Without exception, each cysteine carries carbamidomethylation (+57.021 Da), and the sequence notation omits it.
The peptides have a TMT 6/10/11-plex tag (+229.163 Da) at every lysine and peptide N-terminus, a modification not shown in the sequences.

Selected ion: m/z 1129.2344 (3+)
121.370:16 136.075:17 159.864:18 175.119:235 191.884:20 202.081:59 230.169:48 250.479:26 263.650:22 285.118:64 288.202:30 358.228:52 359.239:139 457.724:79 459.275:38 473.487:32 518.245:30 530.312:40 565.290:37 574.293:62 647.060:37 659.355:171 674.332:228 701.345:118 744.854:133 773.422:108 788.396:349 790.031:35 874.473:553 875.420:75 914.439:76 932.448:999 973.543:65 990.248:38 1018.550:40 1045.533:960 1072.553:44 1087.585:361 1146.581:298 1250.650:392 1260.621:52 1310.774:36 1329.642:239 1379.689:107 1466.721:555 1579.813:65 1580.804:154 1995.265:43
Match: QTAEESGITNSASSTLLSEYNVTNNSVALR (prob. 99%)
PTMs: only the fixed ones
Molecular formula: C138[13C]4H234N39[15N]O55
Monoisotopic mass: 3384.6848 Da
Error: -1.0 ppm
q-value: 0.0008
Species: Homo sapiens
Stretches of unproven order: S11-L16, N24-V27
What each peak is: 175.119 [y1+], 288.202 [y2+], 359.239 [y3+], 773.422 [y7+], 874.473 [y8+], 973.543 [y9+], 1087.585 [y10+], 1250.650 [y11+], 1379.689 [y12+], 1466.721 [y13+], 1579.813 [y14+], 358.228 [b1+], 459.275 [b2+], 530.312 [b3+], 659.355 [b4+], 788.396 [b5+], 875.420 [b6+], 932.448 [b7+], 1045.533 [b8+], 1146.581 [b9+], 1260.621 [b10+], 914.439 [b7-H2O+], 1329.642 [b11-H2O+], 202.081 [int. NS], 136.075 [imm Y], 230.169 [whole tag]

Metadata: Material from Homo sapiens was analysed. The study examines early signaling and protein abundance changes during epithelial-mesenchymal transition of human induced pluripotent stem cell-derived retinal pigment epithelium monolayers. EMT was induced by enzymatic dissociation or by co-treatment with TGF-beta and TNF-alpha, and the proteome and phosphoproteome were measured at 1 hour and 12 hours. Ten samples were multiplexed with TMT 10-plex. Experimental condition: strain: hiPSC-derived retinal pigment epithelium (from IMR-90 fibroblast iPSCs); material: cells. Digested with trypsin. Spectra from Q Exactive. These are deconvoluted peaks, so an ion of higher charge, the precursor included, can appear at its 1+ m/z.